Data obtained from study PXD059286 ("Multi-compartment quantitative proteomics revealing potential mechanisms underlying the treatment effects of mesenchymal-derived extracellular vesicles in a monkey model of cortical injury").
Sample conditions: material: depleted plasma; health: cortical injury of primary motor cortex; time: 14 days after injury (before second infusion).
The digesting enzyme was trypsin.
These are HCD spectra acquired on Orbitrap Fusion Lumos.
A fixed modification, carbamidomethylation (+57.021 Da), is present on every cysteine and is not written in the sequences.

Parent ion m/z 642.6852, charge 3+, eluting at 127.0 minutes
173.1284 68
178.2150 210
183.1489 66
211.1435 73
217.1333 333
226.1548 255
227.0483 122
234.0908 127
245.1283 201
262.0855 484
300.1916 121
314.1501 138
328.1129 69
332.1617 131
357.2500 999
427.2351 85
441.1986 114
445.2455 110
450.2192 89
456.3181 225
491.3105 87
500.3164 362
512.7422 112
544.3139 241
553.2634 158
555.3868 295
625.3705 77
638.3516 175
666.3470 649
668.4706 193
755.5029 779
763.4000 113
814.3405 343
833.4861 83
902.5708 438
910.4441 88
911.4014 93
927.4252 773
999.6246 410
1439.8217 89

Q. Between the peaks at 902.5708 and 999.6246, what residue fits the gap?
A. Measured gap 97.0538 versus residue mass 97.0528: a match to proline (P).

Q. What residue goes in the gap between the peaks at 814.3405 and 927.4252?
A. The spacing comes out at 113.0847. That corresponds to leucine or isoleucine (L/I), residue mass 113.0841.

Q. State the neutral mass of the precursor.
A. 1925.034 Da, obtained as 3 × (m/z − 1.00728).

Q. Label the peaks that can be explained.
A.
357.2500 y3
456.3181 y4
555.3868 y5
668.4706 y6
755.5029 y7
902.5708 y8
999.6246 y9
500.3164 y9(2+)
1439.8217 y13
262.0855 b2
814.3405 b7
927.4252 b8
512.7422 b9(2+)
491.3105 y9-H2O(2+)
234.0908 a2
183.1489 internal LP-CO
211.1435 internal LP
217.1333 internal PF-CO
226.1548 internal PK
245.1283 internal PF
300.1916 internal SIV
314.1501 internal PFS-H2O
328.1129 internal PDD
332.1617 internal PFS
441.1986 internal PDDL
445.2455 internal LPFS
544.3139 internal PFSIV
553.2634 internal PKPDD
666.3470 internal PKPDDL

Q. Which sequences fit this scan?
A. TCPKPDDLPFSIVVPLK
Estimated probability: 99%
Competing matches: nothing close

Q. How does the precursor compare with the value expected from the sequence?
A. The expected m/z is 642.6850, making the error +0.3 ppm.

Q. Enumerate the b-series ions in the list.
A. b2, b7, b8 and b9.